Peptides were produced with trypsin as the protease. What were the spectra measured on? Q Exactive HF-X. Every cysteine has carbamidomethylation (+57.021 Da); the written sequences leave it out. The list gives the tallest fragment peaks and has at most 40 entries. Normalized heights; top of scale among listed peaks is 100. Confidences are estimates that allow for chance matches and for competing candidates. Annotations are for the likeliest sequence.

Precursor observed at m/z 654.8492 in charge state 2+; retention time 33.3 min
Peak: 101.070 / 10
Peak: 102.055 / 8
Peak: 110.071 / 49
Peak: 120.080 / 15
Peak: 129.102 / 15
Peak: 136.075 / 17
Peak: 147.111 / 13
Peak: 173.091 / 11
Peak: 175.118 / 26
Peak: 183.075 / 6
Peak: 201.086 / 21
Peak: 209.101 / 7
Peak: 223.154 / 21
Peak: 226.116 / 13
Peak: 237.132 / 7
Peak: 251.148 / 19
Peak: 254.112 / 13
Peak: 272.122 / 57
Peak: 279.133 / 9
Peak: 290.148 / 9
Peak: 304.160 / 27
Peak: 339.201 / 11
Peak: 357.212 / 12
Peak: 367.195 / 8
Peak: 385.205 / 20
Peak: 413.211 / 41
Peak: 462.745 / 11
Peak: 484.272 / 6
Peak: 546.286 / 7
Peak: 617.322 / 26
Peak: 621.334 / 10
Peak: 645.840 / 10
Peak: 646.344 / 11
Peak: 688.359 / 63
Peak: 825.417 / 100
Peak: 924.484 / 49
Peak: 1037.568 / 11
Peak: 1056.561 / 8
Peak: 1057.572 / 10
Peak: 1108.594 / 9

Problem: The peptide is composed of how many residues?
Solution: Its length is 12 residues.

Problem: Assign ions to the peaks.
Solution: 175.12 y1, 304.16 y2, 546.29 y4, 617.32 y5, 688.36 y6, 825.42 y7, 413.21 y7++, 924.48 y8, 462.75 y8++, 1037.57 y9, 1108.59 y10, 201.09 b2, 272.12 b3, 385.21 b4, 484.27 b5, 621.33 b6, 183.08 b2-H2O, 254.11 b3-H2O, 367.20 b4-H2O, 102.06 a1, 173.09 a2, 357.21 a4, 645.84 precursor-H2O++, 209.10 internal HA, 237.13 internal VH, 110.07 immonium H, 646.34 precursor-H2O++ isotope

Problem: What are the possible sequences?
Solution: EAALVHAALEER
Conf.: very strong, 99%
Lower-ranked matches: none

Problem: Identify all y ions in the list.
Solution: y1, y2, y4, y5, y6, y7, y8, y9 and y10.

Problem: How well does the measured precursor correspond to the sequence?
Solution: With a calculated m/z of 654.8490, the error comes to +0.4 ppm.